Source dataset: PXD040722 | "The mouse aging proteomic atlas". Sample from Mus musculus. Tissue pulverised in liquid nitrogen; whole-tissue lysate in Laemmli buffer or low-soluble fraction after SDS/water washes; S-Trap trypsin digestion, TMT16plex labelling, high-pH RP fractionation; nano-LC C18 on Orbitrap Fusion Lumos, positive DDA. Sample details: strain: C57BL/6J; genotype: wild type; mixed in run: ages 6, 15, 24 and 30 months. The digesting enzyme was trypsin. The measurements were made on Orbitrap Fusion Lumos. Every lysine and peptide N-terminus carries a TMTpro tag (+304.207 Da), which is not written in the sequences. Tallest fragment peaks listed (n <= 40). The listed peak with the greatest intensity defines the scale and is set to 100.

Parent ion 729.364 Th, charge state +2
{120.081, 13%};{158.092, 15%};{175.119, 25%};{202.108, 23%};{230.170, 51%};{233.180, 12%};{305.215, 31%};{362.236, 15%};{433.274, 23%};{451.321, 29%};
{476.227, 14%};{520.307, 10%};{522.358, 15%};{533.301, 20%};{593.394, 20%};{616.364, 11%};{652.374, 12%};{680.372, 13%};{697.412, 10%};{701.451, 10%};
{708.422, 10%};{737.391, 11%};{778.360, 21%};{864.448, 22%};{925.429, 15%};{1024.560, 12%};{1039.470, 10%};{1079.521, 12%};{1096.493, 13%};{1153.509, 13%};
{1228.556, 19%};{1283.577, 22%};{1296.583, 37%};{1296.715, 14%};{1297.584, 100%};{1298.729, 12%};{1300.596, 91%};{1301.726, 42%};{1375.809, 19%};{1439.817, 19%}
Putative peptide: GGNFGGGGGNFGR
Estimated probability: 99%
Elemental formula: C56[13C]7H93N19[15N]2O19
Monoisotopic mass: 1456.7132 Da
Intensity explained: 27%
Protein: Heterogeneous nuclear ribonucleoprotein A3 (Hnrnpa3, Q8BG05)
Residues: 227-239
Taxon: Mus musculus
Observed mass: 1456.713 Da
Order taken from the database: G6-N10, F11-G12
Ion assignments:
- y1, 175.12
- y9, 778.36
- y10, 925.43
- y11, 1039.47
- y12, 1096.49
- b1, 362.24
- b3, 533.30
- b4, 680.37
- b5, 737.39
- b10, 1079.52
- y1-NH3, 158.09
- y4-NH3, 476.23
- a4, 652.37
- immonium F, 120.08
- tag ion, 305.22